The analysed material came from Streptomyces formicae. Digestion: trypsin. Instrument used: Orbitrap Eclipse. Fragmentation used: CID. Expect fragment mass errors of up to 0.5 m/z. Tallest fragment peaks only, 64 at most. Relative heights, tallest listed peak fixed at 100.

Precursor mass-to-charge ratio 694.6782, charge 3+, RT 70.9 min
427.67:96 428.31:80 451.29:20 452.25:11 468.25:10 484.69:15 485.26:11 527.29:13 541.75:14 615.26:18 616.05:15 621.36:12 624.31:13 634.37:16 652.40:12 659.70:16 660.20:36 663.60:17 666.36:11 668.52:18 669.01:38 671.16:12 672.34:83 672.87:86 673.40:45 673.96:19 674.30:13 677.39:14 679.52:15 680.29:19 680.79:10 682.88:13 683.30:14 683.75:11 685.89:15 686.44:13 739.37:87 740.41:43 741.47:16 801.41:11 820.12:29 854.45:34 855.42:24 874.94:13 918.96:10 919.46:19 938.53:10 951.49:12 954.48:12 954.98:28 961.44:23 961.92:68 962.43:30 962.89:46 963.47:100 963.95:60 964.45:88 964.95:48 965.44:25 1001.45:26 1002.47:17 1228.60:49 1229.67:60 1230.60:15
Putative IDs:
#1 [+304.2071]-YRDDNIFDSSTFAAR: high, 99%
Mods: a TMTpro tag on the N-terminus | Matched intensity: 27% | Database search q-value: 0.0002 | Precursor neutral mass: 2081.013 Da | Order not fixed by the main ion series: D3-N5, F7-S9, S10-A13
Matched peaks:
- 427.67: y8 2+ or b4 2+
- 468.25: b1
- 484.69: b5 2+
- 615.26: y11 2+ or b7 2+
- 624.31: b2
- 634.37: y6-H2O
- 652.40: y6
- 672.34: y12 2+ or b8 2+
- 739.37: y7 or b3
- 854.45: b4 or y8
- 918.96: b13 2+
- 954.48: b14 2+
- 1001.45: y9
- 1002.47: y9 13C
- 1228.60: y11 or b7